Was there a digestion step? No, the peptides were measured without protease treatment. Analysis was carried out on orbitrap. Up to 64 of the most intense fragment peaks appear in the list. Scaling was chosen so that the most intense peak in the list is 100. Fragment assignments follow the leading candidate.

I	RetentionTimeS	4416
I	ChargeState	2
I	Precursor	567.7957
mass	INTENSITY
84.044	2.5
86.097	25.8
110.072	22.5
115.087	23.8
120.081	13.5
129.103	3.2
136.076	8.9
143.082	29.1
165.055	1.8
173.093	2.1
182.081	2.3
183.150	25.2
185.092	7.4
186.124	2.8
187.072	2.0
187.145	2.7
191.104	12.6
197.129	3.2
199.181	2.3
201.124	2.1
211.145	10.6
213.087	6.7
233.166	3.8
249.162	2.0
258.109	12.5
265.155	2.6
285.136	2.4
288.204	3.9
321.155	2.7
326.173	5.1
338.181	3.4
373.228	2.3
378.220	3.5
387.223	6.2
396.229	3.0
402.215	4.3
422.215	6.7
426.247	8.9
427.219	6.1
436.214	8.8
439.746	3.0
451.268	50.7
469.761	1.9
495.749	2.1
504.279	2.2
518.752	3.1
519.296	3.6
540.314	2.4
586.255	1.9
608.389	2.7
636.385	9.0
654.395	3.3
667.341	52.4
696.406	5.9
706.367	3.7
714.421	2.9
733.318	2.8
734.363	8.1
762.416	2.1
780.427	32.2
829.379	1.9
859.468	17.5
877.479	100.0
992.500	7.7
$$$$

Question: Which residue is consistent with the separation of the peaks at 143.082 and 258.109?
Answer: Delta = 115.027; match: aspartate (D) (residue mass 115.027).

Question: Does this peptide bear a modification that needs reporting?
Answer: Nope.

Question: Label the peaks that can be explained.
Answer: y(1) +Y = 182.081 | y(2) +R = 338.181 | y(3) +L = 451.268 | y(5) +TD = 667.341 | y(6) +L = 780.427 | y(7) +P = 877.479 | y(8) +D = 992.500 | b(2) +AA = 143.082 | b(3) +D = 258.109 | y(2)-17 = 321.155 | y(6)-18 = 762.416 | y(7)-18 = 859.468 | a(2) = 115.087 | int(PL-28) = 183.150 | int(DP-28) = 185.092 | int(AD) = 187.072 | int(PL) = 211.145 | int(DP) = 213.087 | int(DPL) = 326.173 | int(DPLT) = 427.219 | int(PLTDLR) = 696.406 | L/I immonium = 86.097 | Y immonium = 136.076

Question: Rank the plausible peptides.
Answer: AADPLTDLRY [99%]

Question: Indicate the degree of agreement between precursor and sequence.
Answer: Calculated m/z 567.7931 implies an error of +4.5 ppm.